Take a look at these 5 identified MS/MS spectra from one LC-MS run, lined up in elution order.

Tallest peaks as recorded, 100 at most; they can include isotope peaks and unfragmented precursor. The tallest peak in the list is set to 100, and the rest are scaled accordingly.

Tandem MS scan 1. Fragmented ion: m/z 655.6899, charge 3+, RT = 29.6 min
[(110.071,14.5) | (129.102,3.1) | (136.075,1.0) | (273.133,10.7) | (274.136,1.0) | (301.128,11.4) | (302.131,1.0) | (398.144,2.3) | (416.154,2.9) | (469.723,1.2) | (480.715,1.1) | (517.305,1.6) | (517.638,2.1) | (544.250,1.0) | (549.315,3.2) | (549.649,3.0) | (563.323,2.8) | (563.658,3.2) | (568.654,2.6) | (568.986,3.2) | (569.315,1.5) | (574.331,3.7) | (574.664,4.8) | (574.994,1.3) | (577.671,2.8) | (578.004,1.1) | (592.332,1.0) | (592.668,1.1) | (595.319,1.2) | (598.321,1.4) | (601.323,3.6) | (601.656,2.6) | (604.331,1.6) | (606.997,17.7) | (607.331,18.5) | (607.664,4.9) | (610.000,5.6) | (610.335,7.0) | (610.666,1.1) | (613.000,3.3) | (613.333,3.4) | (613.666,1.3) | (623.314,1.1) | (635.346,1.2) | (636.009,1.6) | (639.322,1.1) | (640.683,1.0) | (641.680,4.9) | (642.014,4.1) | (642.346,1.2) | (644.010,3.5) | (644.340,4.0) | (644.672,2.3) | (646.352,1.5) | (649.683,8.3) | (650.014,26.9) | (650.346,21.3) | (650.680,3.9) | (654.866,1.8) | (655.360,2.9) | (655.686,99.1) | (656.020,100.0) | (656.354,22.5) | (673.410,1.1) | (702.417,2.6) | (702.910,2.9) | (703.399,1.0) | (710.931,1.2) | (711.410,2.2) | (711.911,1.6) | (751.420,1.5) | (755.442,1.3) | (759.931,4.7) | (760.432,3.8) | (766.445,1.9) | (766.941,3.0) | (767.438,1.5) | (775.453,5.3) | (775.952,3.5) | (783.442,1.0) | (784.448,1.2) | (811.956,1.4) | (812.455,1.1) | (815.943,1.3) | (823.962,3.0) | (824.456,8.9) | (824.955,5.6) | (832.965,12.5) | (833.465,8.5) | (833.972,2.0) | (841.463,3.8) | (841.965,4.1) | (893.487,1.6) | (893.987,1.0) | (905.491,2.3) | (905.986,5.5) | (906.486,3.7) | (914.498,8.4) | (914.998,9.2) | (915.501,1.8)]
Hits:
1. HYDKILAHSRIRGRDQ, very likely
Modified residues: none
Observed mass: 1964.048 Da
Stretches of unproven order: A7-Q16
Fragment matches: y(10)++ (598.321); y(12)++ (711.410); y(13)++ (775.453); y(13)+++ (517.305); y(14)++ (832.965); y(15)++ (914.498); y(15)+++ (610.000); b(2)+ (301.128); b(3)+ (416.154); b(4)+ (544.250); y(11)-NH3++ (646.352); y(13)-H2O++ (766.445); y(13)-NH3++ (766.941); y(14)-H2O++ (823.962); y(14)-NH3++ (824.456); y(15)-H2O++ (905.491); y(15)-NH3++ (905.986); b(3)-H2O+ (398.144); b(5)-H2O+ (639.322); a(2)+ (273.133); precursor-H2O+++ (649.683); precursor-NH3+++ (650.014); precursor+++ (655.686); Imm-H (110.071); Imm-Y (136.075); a(2)+ 13C (274.136); b(2)+ 13C (302.131); y(13)+++ 13C (517.638); y(15)+++ 13C (610.335); y(15)+++ 13C2 (610.666); precursor-NH3+++ 13C (650.346); precursor-NH3+++ 13C2 (650.680); precursor+++ 13C (656.020); precursor+++ 13C2 (656.354); y(12)++ 13C (711.911); y(13)-NH3++ 13C (767.438); y(13)++ 13C (775.952); y(14)-NH3++ 13C (824.955); y(14)++ 13C (833.465); y(14)++ 13C2 (833.972); y(15)-NH3++ 13C (906.486); y(15)++ 13C (914.998); y(15)++ 13C2 (915.501)

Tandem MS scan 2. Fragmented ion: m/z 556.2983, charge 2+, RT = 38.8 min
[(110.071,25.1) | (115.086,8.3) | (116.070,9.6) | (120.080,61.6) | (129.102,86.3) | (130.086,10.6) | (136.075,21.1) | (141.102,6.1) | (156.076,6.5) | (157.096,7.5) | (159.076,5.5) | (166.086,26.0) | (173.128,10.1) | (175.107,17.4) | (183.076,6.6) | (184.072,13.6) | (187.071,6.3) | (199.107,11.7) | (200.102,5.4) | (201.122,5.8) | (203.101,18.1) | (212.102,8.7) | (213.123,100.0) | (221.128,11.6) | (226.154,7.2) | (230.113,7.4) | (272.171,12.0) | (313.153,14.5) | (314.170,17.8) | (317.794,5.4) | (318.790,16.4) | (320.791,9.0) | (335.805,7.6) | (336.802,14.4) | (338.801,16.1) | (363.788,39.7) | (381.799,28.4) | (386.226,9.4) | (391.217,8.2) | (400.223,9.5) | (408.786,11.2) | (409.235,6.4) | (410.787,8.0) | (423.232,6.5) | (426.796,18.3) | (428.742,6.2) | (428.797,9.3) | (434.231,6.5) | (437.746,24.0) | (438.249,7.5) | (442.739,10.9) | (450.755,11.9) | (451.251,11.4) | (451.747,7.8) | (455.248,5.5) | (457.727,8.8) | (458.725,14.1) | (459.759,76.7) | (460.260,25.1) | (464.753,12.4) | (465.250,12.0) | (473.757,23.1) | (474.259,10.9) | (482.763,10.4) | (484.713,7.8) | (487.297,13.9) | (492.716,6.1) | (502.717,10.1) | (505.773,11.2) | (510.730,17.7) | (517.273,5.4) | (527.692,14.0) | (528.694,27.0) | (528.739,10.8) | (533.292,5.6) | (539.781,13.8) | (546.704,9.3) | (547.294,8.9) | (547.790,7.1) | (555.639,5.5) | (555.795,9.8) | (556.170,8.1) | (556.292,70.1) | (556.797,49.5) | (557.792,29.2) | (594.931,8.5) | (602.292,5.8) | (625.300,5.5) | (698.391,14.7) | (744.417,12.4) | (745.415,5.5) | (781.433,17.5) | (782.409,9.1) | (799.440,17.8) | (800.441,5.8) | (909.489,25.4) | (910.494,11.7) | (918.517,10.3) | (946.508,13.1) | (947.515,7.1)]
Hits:
1. TTKRPNTFF, very likely
Modified residues: none
Observed mass: 1110.582 Da
Stretches of unproven order: K3-R4, P5-N6
Fragment matches: y(1)+ (166.086); y(2)+ (313.153); y(5)+ (625.300); y(7)+ (909.489); y(7)++ (455.248); y(8)++ (505.773); b(2)+ (203.101); b(4)+ (487.297); b(6)+ (698.391); b(7)+ (799.440); b(7)++ (400.223); b(8)+ (946.508); b(8)++ (473.757); b(3)-NH3+ (314.170); b(7)-H2O+ (781.433); b(7)-NH3+ (782.409); b(7)-H2O++ (391.217); b(8)-H2O++ (464.753); a(2)+ (175.107); a(8)+ (918.517); precursor-H2O++ (547.294); precursor++ (556.292); Imm-F (120.080); b(8)-H2O++ 13C (465.250); b(8)++ 13C (474.259); precursor-H2O++ 13C (547.790); precursor++ 13C (556.797); b(7)+ 13C (800.441); y(7)+ 13C (910.494); b(8)+ 13C (947.515)

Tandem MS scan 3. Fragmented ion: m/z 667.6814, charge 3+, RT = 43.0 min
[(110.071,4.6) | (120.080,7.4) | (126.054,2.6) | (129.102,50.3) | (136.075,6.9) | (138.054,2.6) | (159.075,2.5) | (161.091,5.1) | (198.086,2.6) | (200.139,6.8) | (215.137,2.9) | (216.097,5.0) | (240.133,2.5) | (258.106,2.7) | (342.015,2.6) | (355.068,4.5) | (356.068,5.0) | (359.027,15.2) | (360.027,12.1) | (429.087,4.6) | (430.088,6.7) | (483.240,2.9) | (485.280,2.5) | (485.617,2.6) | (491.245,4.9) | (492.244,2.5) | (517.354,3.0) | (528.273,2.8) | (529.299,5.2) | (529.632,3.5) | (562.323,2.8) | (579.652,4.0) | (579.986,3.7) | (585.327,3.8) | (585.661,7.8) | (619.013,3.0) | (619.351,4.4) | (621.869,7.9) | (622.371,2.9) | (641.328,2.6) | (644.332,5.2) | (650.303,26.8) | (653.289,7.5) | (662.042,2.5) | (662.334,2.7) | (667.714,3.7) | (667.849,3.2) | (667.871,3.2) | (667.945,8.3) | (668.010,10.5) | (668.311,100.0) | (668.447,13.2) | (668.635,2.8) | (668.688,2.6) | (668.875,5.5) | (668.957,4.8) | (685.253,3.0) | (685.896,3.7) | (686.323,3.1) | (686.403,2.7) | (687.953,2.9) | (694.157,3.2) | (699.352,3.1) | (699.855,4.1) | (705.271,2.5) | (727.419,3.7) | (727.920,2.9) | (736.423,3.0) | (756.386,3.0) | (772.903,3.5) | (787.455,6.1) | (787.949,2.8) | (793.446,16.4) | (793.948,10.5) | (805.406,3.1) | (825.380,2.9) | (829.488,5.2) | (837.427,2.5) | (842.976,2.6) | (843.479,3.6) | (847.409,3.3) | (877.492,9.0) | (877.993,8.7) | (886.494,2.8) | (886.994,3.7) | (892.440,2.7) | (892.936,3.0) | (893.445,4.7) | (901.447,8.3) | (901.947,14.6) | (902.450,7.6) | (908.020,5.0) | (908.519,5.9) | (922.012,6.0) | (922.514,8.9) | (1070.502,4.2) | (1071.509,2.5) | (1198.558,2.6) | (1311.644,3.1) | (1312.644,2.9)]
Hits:
1. AKEELERQAVDQIKSQE, very likely
Modified residues: none
Observed mass: 2000.022 Da
Stretches of unproven order: A1-K2, E3-A9, D11-Q12, K14-E17
Fragment matches: y(4)+ (491.245); y(7)+ (847.409); y(15)++ (901.447); b(2)+ (200.139); b(9)++ (528.273); b(12)++ (699.352); y(2)-H2O+ (258.106); y(15)-H2O++ (892.440); y(4)+ 13C (492.244); b(12)++ 13C (699.855); y(15)-H2O++ 13C (892.936); y(15)-H2O++ 13C2 (893.445); y(15)++ 13C (901.947); y(15)++ 13C2 (902.450)

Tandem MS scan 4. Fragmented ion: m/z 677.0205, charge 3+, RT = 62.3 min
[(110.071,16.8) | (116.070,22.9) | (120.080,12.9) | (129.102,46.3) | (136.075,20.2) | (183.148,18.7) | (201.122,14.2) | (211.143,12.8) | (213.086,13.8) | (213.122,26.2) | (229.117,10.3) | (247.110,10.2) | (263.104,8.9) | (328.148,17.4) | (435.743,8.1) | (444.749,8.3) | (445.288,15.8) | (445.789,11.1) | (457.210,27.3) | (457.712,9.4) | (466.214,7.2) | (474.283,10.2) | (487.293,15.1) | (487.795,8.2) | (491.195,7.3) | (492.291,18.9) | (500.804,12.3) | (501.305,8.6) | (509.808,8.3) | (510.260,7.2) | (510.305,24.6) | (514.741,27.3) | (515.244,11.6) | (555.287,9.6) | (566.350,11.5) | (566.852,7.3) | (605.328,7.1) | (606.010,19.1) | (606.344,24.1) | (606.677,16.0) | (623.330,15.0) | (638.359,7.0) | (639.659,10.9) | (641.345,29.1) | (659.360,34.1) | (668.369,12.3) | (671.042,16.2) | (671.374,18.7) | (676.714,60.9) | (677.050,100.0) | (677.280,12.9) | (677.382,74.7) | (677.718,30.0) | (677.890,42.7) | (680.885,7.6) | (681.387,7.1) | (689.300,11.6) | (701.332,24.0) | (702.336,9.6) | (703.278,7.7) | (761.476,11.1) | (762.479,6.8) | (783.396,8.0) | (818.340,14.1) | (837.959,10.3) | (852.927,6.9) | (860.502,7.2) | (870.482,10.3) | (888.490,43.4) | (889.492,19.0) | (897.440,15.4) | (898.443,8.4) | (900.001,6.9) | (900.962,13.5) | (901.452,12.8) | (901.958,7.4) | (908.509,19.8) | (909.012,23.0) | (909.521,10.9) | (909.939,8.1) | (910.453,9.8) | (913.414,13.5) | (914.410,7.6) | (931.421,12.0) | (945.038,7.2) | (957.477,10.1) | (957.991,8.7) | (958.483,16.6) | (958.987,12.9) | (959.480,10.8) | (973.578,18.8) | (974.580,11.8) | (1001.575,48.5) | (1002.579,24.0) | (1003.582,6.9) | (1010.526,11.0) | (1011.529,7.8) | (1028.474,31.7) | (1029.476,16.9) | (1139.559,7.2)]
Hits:
1. LPSFRVSTLPLESHHPDP, near certain
Modified residues: none
Observed mass: 2028.040 Da
Stretches of unproven order: S3-T8, S13-H15, P16-D17
Fragment matches: y(1)+ (116.070); y(3)+ (328.148); y(6)+ (689.300); y(7)+ (818.340); y(8)+ (931.421); y(8)++ (466.214); y(9)+ (1028.474); y(9)++ (514.741); y(17)++ (958.483); b(2)+ (211.143); b(8)+ (888.490); b(8)++ (444.749); b(9)+ (1001.575); y(2)-H2O+ (213.086); y(8)-H2O+ (913.414); y(8)-H2O++ (457.210); y(16)-NH3++ (901.452); b(8)-H2O+ (870.482); b(8)-H2O++ (435.743); b(9)-H2O++ (492.291); a(2)+ (183.148); a(9)+ (973.578); int ESHH (491.195); int PLESHH (701.332); Imm-H (110.071); Imm-F (120.080); y(8)-H2O++ 13C (457.712); y(9)++ 13C (515.244); int PLESHH 13C (702.336); b(8)+ 13C (889.492); y(16)-NH3++ 13C (901.958); y(8)-H2O+ 13C (914.410); y(17)++ 13C (958.987); y(17)++ 13C2 (959.480); a(9)+ 13C (974.580); b(9)+ 13C (1002.579); b(9)+ 13C2 (1003.582); y(9)+ 13C (1029.476)

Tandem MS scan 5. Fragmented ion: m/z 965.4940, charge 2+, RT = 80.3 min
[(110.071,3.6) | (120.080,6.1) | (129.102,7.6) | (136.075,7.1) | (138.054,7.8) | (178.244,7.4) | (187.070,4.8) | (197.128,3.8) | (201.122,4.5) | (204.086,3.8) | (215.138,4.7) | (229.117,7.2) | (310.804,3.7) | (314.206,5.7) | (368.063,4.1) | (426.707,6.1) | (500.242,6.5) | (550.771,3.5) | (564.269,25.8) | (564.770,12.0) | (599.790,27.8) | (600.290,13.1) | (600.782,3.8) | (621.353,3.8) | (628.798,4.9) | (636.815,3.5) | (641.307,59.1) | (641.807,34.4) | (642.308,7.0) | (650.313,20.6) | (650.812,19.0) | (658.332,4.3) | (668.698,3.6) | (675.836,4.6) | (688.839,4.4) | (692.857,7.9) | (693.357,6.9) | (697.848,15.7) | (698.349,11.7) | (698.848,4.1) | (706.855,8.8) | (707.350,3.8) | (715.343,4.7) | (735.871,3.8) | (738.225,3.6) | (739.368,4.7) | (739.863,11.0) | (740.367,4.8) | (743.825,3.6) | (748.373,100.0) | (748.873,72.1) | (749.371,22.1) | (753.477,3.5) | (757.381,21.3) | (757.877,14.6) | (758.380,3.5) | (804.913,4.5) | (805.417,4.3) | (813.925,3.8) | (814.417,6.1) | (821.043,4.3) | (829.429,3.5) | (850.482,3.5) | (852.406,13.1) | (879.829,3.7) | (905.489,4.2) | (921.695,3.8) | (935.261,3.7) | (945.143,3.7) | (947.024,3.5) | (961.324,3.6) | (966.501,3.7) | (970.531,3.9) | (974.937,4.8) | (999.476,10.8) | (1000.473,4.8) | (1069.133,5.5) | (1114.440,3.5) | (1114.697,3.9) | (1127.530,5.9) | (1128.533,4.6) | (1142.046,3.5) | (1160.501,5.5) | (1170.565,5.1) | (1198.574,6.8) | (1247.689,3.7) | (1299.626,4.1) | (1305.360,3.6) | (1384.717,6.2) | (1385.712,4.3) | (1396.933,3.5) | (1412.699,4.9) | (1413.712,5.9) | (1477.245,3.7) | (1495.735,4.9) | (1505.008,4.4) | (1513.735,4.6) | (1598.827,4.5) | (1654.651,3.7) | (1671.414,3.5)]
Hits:
1. [-17.0265]-QINRYGHFQATITIVEG, near certain
Modified residues: cyclisation to pyroglutamate on the N-terminus
Observed mass: 1928.973 Da
Stretches of unproven order: Q1-Y5, V15-G17
Fragment matches: b(5)+ (658.332); b(6)+ (715.343); b(7)+ (852.406); b(8)+ (999.476); b(8)++ (500.242); b(9)+ (1127.530); b(9)++ (564.269); b(10)+ (1198.574); b(10)++ (599.790); b(11)+ (1299.626); b(11)++ (650.313); b(12)+ (1412.699); b(12)++ (706.855); b(13)+ (1513.735); b(13)++ (757.381); b(14)++ (813.925); y(2)-H2O+ (187.070); b(5)-NH3+ (641.307); b(12)-H2O++ (697.848); b(13)-H2O+ (1495.735); b(13)-H2O++ (748.373); b(14)-H2O++ (804.913); a(2)+ (197.128); a(12)+ (1384.717); int VE-CO (201.122); int TI (215.138); int VE (229.117); int TIV (314.206); Imm-H (110.071); Imm-F (120.080); Imm-Y (136.075); b(9)++ 13C (564.770); b(10)++ 13C (600.290); b(5)-NH3+ 13C (642.308); b(11)++ 13C (650.812); b(12)-H2O++ 13C (698.349); b(12)-H2O++ 13C2 (698.848); b(13)-H2O++ 13C (748.873); b(13)-H2O++ 13C2 (749.371); b(13)++ 13C (757.877); b(13)++ 13C2 (758.380); b(14)-H2O++ 13C (805.417); b(8)+ 13C (1000.473); b(9)+ 13C (1128.533); a(12)+ 13C (1385.712); b(12)+ 13C (1413.712)

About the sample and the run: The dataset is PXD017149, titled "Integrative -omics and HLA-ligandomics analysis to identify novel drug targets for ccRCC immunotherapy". Sample species: Homo sapiens. Sample details: material: tumor tissue; clinical group: clear cell renal cell carcinoma; extract: HLA class II peptides (Tü39 and L243 immunoprecipitation). Digestion protocol: none (no protease). Peptides were fragmented with HCD and the spectra were recorded on LTQ Orbitrap.